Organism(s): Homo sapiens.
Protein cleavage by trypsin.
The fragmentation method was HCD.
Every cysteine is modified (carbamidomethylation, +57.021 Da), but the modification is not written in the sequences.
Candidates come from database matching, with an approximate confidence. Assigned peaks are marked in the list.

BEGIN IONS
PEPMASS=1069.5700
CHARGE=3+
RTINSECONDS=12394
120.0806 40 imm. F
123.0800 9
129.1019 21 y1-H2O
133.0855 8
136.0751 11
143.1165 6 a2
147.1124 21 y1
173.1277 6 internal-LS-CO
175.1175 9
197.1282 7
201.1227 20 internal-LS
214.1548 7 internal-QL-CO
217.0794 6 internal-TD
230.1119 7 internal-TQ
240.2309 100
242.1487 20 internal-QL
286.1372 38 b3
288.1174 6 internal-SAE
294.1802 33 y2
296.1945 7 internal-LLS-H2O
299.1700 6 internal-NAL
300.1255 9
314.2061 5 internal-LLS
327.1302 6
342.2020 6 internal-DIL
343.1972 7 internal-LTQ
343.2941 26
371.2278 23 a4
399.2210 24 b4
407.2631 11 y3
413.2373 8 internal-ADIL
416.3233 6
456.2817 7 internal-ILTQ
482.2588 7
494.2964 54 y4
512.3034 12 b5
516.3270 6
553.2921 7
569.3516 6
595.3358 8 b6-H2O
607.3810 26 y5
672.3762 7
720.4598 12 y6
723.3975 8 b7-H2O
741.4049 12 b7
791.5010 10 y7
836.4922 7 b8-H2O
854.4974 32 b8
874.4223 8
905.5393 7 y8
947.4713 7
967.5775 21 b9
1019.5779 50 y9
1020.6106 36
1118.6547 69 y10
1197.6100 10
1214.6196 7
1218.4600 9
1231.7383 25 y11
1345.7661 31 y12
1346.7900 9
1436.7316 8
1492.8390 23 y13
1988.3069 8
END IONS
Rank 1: VADILTQLLQTDDSAEFNLVNNALLSIFK picked at isotope +1
Conf.: 0.90
Other possibilities: none in contention
Mods: none; Molecular formula: C144H233N35O47; Monoisotopic mass: 3204.6918 Da; Matched intensity: 69%; Backbone bonds with an ion: 19 of 28; Observed mass: 3205.688 Da (M+1 peak)